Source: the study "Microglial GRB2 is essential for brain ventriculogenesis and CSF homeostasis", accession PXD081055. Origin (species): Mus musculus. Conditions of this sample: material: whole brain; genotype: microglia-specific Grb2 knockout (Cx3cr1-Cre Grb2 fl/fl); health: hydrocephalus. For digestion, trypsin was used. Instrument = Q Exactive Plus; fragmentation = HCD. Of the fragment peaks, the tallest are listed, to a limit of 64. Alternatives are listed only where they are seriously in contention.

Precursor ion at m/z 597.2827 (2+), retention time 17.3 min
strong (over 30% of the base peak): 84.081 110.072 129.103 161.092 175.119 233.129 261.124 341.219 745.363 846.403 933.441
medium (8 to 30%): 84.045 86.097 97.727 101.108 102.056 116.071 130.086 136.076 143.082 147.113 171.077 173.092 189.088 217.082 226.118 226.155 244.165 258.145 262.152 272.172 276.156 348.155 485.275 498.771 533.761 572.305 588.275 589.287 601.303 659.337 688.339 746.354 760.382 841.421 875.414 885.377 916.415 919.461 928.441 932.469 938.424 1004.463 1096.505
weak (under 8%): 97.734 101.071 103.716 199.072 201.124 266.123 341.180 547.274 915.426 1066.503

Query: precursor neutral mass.
1192.551 Da. Working: subtract the proton mass 1.00728 from the m/z, then multiply by 2.

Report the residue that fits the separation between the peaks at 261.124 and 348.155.
With a residue mass of 87.032, serine (S) matches the gap of 87.031.

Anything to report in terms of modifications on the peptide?
No, nothing to report.

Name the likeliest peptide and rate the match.
  PYSTGSTSTHR, 99%

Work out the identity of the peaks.
imm(H): 110.072
imm(Y): 136.076
y1: 175.119
a2: 233.129
b2: 261.124
b3: 348.155
parent-H2O 2+: 588.275
y5: 601.303
y6: 688.339
y7: 745.363
y8: 846.403
y9-H2O: 915.426
y9-NH3: 916.415
y9: 933.441
y10: 1096.505

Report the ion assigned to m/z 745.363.
The peak at m/z 745.363 is y7: the last 7 residues (GSTSTHR), charge 1+.

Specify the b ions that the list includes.
b2 and b3.